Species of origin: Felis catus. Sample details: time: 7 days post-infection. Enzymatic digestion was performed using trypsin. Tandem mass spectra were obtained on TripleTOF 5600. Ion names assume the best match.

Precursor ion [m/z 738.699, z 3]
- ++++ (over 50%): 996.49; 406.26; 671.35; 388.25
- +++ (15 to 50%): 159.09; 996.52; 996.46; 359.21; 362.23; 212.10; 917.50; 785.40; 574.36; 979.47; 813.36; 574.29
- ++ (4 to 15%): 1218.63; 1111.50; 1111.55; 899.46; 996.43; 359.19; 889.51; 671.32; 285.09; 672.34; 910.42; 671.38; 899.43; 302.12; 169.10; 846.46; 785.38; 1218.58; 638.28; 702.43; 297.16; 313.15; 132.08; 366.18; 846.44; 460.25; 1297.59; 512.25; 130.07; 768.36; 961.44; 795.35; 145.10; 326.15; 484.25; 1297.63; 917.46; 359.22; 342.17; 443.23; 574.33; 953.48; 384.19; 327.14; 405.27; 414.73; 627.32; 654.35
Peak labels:
y3 +PSR: 359.21
y4 +T: 460.25
y5 +N: 574.29
y6 +P: 671.35
y7 +N: 785.40
y8 +N: 899.43
y9 +P: 996.49
y10 +D: 1111.50
y11 +W: 1297.59
b1 +[iTRAQ8plex]-T: 406.26
b3 +PA: 574.36
b6 +QSG: 846.46
b7 +A: 917.50
y3-NH3: 342.17
y4-NH3: 443.23
y7-NH3: 768.36
y7-H2O++: 384.19
y9-NH3: 979.47
b10-H2O: 1297.63
a7: 889.51
internal PA: 169.10
internal PN: 212.10
internal PNN: 326.15
imm. W: 159.09
Call: [iTRAQ8plex]-TPAQSGAWDPNNPNTPSR
Certainty: 0.99
Alternatives: none close
Modifications: an iTRAQ 8-plex tag on the N-terminus
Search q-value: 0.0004
Organism: Felis catus
Observed mass: 2213.075 Da
Order not fixed by the main ion series: P2-A3, Q4-G6, P16-R18